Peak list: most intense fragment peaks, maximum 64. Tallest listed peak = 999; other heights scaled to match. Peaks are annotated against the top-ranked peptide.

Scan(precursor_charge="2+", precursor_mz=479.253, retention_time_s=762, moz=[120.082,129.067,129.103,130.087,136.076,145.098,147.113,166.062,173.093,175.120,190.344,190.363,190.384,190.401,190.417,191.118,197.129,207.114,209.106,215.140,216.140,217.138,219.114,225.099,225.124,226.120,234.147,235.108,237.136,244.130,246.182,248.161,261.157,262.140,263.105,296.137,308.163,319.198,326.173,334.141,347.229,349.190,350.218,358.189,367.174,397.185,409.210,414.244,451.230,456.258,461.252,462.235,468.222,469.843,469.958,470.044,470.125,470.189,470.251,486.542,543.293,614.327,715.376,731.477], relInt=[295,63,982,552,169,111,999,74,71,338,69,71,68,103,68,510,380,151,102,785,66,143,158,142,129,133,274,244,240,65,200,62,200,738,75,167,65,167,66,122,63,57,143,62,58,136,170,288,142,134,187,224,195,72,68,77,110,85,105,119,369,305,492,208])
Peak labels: y1 +K at 147.113, y2 +T at 248.161, y3 +A at 319.198, y4 +H at 456.258, y5 +S at 543.293, y6 +A at 614.327, y7 +T at 715.376, y7++ at 358.189, y1-H2O at 129.103, y1-NH3 at 130.087, y7-H2O++ at 349.190, b2-H2O at 225.124, b3-H2O at 326.173, a2 at 215.140, precursor-H2O++ at 470.251, internal-ASH at 296.137, internal-ASHA at 367.174, internal-TASH at 397.185
Assignment: ELTASHATK
Confidence in the match: 0.99
Modified residues: none | Molecular formula: C40H68N12O15 | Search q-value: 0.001 | Species: Homo sapiens

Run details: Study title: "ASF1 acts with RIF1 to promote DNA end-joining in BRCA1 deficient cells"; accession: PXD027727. The analysed material came from Homo sapiens. Experimental condition: strain: HEK293T; material: cells; genotype: SFB tag knock-in at endogenous RIF1 N-terminus; treatment: bait: SFB-RIF1; extract: chromatin fraction, tandem affinity purification. The peptides come from proteins digested with trypsin. Fragmentation was carried out by HCD, with Q Exactive HF as the instrument.